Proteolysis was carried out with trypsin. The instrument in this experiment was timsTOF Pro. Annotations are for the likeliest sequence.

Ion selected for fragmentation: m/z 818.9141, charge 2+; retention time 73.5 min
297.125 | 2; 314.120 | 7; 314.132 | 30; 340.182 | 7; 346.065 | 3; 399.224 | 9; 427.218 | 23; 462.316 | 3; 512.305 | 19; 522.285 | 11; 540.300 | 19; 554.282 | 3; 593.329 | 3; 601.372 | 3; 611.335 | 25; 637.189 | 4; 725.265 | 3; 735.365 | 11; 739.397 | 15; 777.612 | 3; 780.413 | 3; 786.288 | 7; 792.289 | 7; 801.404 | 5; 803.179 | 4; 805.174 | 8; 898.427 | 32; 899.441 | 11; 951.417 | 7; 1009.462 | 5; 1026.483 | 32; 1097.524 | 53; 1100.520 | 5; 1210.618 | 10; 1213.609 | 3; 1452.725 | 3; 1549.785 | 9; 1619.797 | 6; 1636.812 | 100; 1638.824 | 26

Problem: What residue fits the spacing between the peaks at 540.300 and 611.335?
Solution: Delta = 71.035; match: alanine (A) (residue mass 71.037).

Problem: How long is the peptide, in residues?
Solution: The peptide has 14 residues.

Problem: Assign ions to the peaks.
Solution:
  735.37 y6
  898.43 y7
  1026.48 y8
  1097.52 y9
  1210.62 y10
  1452.73 y12
  1549.79 y13
  314.13 b3
  427.22 b4
  540.30 b5
  611.34 b6
  739.40 b7
  1009.46 y8-NH3
  522.29 b5-H2O
  593.33 b6-H2O
  399.22 a4
  512.31 a5
  1636.81 prec
  340.18 internal PEL

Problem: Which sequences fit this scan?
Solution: SPELLAQYC[Carbamidomethyl]DSLLK [99%]

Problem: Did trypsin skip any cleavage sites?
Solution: Missed cleavages: none.

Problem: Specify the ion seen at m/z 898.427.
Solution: That's y7 at m/z 898.427, in other words the last 7 residues (YCDSLLK), charge 1+.

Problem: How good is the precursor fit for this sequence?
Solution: Theoretical m/z 818.9162; mass error -2.5 ppm.